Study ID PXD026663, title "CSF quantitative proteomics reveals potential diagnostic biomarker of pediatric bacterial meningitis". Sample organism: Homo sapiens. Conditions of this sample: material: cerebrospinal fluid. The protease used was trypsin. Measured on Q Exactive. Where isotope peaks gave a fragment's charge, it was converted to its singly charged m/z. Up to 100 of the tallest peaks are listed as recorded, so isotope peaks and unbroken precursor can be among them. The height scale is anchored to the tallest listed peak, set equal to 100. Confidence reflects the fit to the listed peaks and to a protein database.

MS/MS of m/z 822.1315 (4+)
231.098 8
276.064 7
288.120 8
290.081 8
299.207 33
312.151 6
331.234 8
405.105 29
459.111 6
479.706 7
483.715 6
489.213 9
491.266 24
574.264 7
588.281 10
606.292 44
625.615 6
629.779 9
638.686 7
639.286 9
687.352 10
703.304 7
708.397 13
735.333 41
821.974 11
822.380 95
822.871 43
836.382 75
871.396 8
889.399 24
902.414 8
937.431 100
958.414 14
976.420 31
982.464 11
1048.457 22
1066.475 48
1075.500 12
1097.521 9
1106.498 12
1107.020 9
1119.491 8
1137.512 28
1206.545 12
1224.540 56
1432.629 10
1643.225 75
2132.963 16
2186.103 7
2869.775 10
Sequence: [+57.0215]-LKC[+57.0215]DEWSVNSVGKIEC[+57.0215]VSAETTEDC[+57.0215]IAK
Estimated probability: 0.60
Could also be: LK[+57.0215]C[+57.0215]DEWSVNSVGKIEC[+57.0215]VSAETTEDC[+57.0215]IAK - 0.10
Observed mass: 3284.497 Da
Assigned peaks for the first candidate:
- 331.234: y3
- 491.266: y4
- 606.292: y5
- 735.333: y6
- 836.382: y7
- 937.431: y8
- 1066.475: y9
- 1137.512: y10
- 1224.540: y11
- 299.207: b2
- 574.264: b4
- 703.304: b5
- 889.399: b6
- 976.420: b7
- 1075.500: b8
- 588.281: y5-H2O
- 1048.457: y9-H2O
- 1119.491: y10-H2O
- 1206.545: y11-H2O
- 958.414: b7-H2O
- 479.706: b7-H2O++
- 629.779: b10-H2O++
- 231.098: internal ET
- 276.064: internal C[+57.0215]D
- 288.120: internal SAE
- 290.081: internal EC[+57.0215]
- 405.105: internal C[+57.0215]DE